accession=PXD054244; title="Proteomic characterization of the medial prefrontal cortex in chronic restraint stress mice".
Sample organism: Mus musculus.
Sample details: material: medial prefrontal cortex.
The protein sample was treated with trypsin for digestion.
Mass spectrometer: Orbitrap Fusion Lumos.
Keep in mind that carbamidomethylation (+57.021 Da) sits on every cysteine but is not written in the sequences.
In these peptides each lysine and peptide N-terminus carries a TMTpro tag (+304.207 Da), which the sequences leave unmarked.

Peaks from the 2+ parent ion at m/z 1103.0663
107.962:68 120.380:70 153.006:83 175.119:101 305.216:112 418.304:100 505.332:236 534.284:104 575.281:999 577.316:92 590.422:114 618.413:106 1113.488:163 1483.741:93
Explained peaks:
175.12	y1
575.28	y5
1113.49	y9
418.30	b1
505.33	b2
618.41	b3
590.42	a3
305.22	tag ion
First choice: ISIPYVDFFEDPSSER (fairly high)
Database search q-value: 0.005
Source protein: Sorting nexin-14 (Snx14, Q8BHY8)
Location: 585-600
Taxon: Mus musculus
Precursor neutral mass: 2204.118 Da